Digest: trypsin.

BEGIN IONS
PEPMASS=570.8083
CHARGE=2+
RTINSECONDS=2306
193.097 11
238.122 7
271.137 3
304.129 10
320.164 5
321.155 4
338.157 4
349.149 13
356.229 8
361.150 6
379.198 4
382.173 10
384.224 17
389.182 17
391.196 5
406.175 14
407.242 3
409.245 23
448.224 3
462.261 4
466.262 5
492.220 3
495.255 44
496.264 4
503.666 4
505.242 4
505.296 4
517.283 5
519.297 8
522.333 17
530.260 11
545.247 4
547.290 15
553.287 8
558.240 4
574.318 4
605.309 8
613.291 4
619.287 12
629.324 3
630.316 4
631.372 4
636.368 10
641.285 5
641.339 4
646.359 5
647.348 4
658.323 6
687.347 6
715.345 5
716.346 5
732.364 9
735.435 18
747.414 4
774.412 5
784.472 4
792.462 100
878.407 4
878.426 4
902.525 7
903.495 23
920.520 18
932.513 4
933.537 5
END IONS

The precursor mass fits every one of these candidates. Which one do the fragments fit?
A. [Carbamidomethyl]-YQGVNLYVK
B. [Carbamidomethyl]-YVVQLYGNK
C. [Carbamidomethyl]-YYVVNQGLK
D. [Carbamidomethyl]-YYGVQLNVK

A.

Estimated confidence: fairly high
Marked peaks: 193.097 a1, 321.155 a2, 349.149 b2, 384.224 int GVNL, 391.196 int NLY, 406.175 b3, 409.245 y3, 505.242 b4, 505.296 y4-NH3, 522.333 y4, 619.287 b5, 636.368 y5, 715.345 b6-NH3, 732.364 b6, 735.435 y6, 792.462 y7, 878.407 b7-NH3, 903.495 y8-NH3, 920.520 y8